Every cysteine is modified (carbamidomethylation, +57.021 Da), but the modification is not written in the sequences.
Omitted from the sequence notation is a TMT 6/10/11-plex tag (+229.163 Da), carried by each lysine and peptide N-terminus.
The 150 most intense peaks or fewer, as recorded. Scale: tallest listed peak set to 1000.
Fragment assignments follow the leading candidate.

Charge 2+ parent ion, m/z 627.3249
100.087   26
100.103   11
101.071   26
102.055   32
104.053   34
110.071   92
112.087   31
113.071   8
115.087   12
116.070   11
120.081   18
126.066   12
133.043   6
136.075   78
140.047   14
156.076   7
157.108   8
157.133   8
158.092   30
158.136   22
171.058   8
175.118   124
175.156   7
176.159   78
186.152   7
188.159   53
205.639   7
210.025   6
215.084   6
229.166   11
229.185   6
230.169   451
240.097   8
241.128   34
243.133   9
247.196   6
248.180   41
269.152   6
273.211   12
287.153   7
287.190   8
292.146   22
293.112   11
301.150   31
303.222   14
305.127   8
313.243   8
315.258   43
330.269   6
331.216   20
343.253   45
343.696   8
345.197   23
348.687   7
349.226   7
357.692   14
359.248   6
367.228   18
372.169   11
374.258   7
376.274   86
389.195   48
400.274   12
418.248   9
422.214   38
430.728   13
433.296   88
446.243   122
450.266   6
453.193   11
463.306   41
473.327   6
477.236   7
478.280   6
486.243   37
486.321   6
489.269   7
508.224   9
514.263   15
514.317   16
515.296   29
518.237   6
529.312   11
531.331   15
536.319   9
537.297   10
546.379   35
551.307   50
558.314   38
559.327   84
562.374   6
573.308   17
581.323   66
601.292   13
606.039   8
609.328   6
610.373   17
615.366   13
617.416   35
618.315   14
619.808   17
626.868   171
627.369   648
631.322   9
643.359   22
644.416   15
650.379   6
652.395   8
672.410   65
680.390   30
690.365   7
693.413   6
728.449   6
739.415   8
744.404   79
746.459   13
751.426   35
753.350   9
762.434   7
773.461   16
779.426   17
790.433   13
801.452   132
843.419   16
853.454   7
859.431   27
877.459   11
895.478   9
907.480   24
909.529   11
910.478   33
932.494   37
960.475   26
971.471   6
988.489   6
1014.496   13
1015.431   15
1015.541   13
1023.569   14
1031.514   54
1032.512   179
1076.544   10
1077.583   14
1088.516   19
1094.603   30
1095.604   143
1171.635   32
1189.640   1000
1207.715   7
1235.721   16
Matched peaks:
175.118,y1 +R
453.193,y3 +MM[+15.9949]
331.216,b1 +T
446.243,b2 +D
559.327,b3 +I
672.410,b4 +I
801.452,b5 +E
932.494,b6 +M
157.108,y1-H2O
158.092,y1-NH3
305.127,y2-NH3
389.195,y3-CH4SO
518.237,y4-CH4SO
631.322,y5-CH4SO
744.404,y6-CH4SO
859.431,y7-CH4SO
303.222,a1
418.248,a2
531.331,a3
644.416,a4
773.461,a5
618.315,p-H2O++
102.055,Imm-E
104.053,Imm-M
112.087,Imm-R-NH3
230.169,intact tag
Sequences that fit:
* TDIIEMM[+15.9949]R	very likely, 90%
* TDIIEM[+15.9949]MR	long shot, 5%
PTMs: oxidation on M7
Theoretical neutral mass: 1252.6358 Da
Explained intensity: 25%
Backbone bonds with an ion: 7 of 7
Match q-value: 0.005
Taxon: Nematostella vectensis
Neutral mass: 1252.635 Da
Order not fixed by the main ion series: none

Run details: Sample organism: Nematostella vectensis. Conditions of this sample: material: decellularized mesoglea (extracellular matrix). Digestion was done with trypsin. The mass spectrometer was Q Exactive.